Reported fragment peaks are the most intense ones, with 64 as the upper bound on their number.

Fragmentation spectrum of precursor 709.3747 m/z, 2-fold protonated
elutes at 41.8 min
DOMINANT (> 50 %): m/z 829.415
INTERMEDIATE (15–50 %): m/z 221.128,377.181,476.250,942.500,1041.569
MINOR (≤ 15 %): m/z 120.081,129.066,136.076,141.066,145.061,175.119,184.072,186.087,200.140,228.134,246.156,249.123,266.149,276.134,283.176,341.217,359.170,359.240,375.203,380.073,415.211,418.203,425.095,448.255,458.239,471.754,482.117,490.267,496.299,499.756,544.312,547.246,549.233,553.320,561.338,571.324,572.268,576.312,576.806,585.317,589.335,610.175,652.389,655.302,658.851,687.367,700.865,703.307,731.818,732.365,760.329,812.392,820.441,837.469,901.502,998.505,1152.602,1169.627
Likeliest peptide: TFQVLPGKENER - confident, 99%
Chemical formula: C62H100N18O20 | Theoretical neutral mass: 1416.7361 Da | Explained intensity: 81% | Protein: 6-phosphogluconate dehydrogenase, decarboxylating (A0A0F7SL06) | Protein's organism: Phaffia rhodozyma
Assigned peaks:
- 175.119: y1
- 418.203: y3
- 547.246: y4
- 732.365: y6
- 829.415: y7
- 415.211: y7(2+)
- 942.500: y8
- 471.754: y8(2+)
- 1041.569: y9
- 1169.627: y10
- 585.317: y10(2+)
- 658.851: y11(2+)
- 249.123: b2
- 377.181: b3
- 476.250: b4
- 589.335: b5
- 812.392: y7-NH3
- 1152.602: y10-NH3
- 576.312: y10-H2O(2+)
- 576.806: y10-NH3(2+)
- 359.170: b3-H2O
- 458.239: b4-H2O
- 571.324: b5-H2O
- 221.128: a2
- 448.255: a4
- 561.338: a5
- 700.865: prec-NH3(2+)
- 200.140: int. QV-CO
- 228.134: int. QV
- 276.134: int. FQ
- 283.176: int. PGK
- 341.217: int. QVL
- 375.203: int. FQV
- 655.302: int. PGKENE
- 120.081: Imm-F

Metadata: The sample analysed here came from Phaffia rhodozyma. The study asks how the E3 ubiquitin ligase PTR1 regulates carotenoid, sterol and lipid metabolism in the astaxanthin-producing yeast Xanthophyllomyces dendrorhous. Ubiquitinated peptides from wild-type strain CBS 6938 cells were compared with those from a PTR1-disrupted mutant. Proteins were digested with trypsin. Fragmentation was carried out by HCD, with Q Exactive HF-X as the instrument.